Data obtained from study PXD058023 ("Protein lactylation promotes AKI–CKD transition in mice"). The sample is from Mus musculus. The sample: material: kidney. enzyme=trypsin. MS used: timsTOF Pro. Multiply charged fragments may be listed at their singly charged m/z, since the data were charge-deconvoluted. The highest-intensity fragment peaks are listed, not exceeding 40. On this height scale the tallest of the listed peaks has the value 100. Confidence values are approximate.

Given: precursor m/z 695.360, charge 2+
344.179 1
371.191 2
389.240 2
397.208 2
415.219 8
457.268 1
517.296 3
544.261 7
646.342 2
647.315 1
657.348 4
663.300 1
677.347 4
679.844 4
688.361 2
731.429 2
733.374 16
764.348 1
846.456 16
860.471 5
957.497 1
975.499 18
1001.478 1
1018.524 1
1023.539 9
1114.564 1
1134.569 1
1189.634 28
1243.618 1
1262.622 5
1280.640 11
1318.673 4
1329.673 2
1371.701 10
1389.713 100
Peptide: AEK(hib)ELSEQIEK, 90%
PTMs: hydroxyisobutyrylation on K3
Share of listed intensity explained: 78%
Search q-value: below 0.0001
Source protein: Ezrin (Ezr, P26040)
Residues: 361-371
Residues the ladder does not order: none
Ion assignments:
- 389.240: y3
- 517.296: y4
- 646.342: y5
- 733.374: y6
- 846.456: y7
- 975.499: y8
- 1189.634: y9
- 1318.673: y10
- 415.219: b3
- 544.261: b4
- 657.348: b5
- 1001.478: b8
- 1114.564: b9
- 1243.618: b10
- 957.497: y8-H2O
- 397.208: b3-H2O
- 1389.713: p
- 371.191: internal EQI
- 457.268: internal K(hib)EL